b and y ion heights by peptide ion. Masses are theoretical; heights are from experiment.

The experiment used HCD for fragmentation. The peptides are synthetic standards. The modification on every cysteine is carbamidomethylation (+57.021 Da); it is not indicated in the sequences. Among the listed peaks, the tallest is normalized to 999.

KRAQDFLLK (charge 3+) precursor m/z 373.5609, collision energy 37
147.113	999	y1+
178.624	129	b3++
187.144	8	y3++
242.653	33	b4++
260.197	529	y2+
285.203	75	b2+
300.167	228	b5++
356.240	166	b3+
373.281	186	y3+
373.701	82	b6++
382.221	51	y6++
484.299	203	b4+
495.790	9	y8++
520.349	51	y4+
599.326	762	b5+
635.376	15	y5+
746.394	249	b6+
859.478	41	b7+

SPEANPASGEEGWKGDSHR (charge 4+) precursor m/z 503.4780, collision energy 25
175.119	19	y1+
185.092	14	b2+
200.109	6	y3++
314.135	11	b3+
350.180	6	y6++
385.172	12	b4+
399.210	23	y3+
419.858	9	y11+++
443.220	7	y7++
448.869	20	y12+++
471.731	55	y8++
499.215	567	b5+
504.899	79	y14+++
536.252	50	y9++
571.258	39	y5+
596.267	54	b6+
600.773	21	y10++
629.284	133	y11++
667.305	21	b7+
672.800	999	y12++
699.353	15	y6+
708.319	36	y13++
756.845	16	y14++
942.454	10	y8+

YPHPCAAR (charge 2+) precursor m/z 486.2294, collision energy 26
175.119	12	y1+
261.123	37	b2+
287.642	77	y5++
317.193	4	y3+
356.171	999	y6++
398.182	111	b3+
404.698	121	y7++
477.224	75	y4+
574.277	395	y5+
711.336	113	y6+
797.340	8	b7+
808.388	11	y7+

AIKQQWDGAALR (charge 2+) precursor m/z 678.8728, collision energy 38
175.119	316	y1+
185.128	59	b2+
288.203	56	y2+
313.223	31	b3+
359.240	46	y3+
430.277	42	y4+
441.282	165	b4+
464.238	22	b8++
487.299	999	y5+
586.812	140	y10++
602.326	310	y6+
788.405	518	y7+
916.464	605	y8+
998.505	11	b9+
1044.522	514	y9+
1172.617	193	y10+

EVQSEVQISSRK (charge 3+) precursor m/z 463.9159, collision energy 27
147.113	145	y1+
229.118	63	b2+
359.714	99	y6++
409.248	163	y7++
473.769	135	y8++
477.278	188	y4+
517.285	999	y9++
581.315	362	y10++
590.362	106	y5+

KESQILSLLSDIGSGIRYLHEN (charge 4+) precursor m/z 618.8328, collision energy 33
133.061	78	y1+
258.145	31	b2+
262.103	49	y2+
293.663	27	b5++
350.205	36	b6++
393.721	104	b7++
399.162	228	y3+
450.263	25	b8++
473.235	209	b4+
512.246	23	y4+
544.778	46	y9++
573.289	341	y10++
586.320	572	b5+
629.831	382	y11++
675.310	31	y5+
687.344	279	y12++
699.404	164	b6+
730.860	999	y13++
786.436	297	b7+
787.402	440	y14++
831.411	51	y6+
843.944	75	y15++
887.460	145	y16++
899.507	412	b17++
899.520	412	b8+
944.495	37	y7+
1001.516	47	y8+
1012.604	44	b9+
1088.548	44	y9+
1145.570	161	y10+
1214.663	25	b11+

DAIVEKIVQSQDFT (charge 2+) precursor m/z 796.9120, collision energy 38
120.066	77	y1+
187.071	395	b2+
267.134	212	y2+
300.155	999	b3+
382.161	10	y3+
399.224	361	b4+
528.266	201	b5+
597.251	7	y5+
656.361	71	b6+
725.310	7	y6+
769.445	291	b7+
868.514	115	b8+
996.572	26	b9+
1065.557	14	y9+
1083.604	8	b10+
1194.600	9	y10+

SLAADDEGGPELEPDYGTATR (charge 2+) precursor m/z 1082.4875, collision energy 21
175.119	57	y1+
201.123	37	b2+
272.160	72	b3+
276.167	62	y2+
343.198	49	b4+
347.204	64	y3+
448.251	34	y4+
458.225	61	b5+
505.273	163	y5+
573.251	66	b6+
668.336	112	y6+
674.823	10	y12++
702.294	120	b7+
731.844	6	y14++
759.316	69	b8+
783.363	17	y7+
796.365	7	y15++
816.337	139	b9+
853.879	14	y16++
880.416	999	y8+
911.392	27	y17++
913.390	4	b10+
946.911	86	y18++
982.429	113	y19++
1009.458	386	y9+
1038.971	2	y20++
1042.432	85	b11+
1122.543	91	y10+
1155.516	164	b12+
1251.585	9	y11+
1284.559	315	b13+
1348.638	164	y12+
1381.612	3	b14+
1405.659	78	y13+
1462.681	125	y14+
1496.639	20	b15+
1591.724	29	y15+
1659.702	26	b16+
1706.750	25	y16+
1716.724	4	b17+
1817.771	5	b18+
1821.777	20	y17+
1888.808	6	b19+
1892.814	4	y18+
1963.852	2	y19+
1989.856	5	b20+

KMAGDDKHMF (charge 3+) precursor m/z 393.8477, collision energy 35
166.086	999	y1+
260.143	67	b2+
281.644	67	y4++
297.127	213	y2+
331.180	43	b3+
339.157	345	y5++
396.671	39	y6++
425.182	224	y7++
434.186	397	y3+
442.208	41	b8++
460.700	185	y8++
503.228	103	b5+
526.220	59	y9++
618.255	67	b6+
677.308	65	y5+
746.350	51	b7+
792.334	32	y6+
849.356	122	y7+
920.393	99	y8+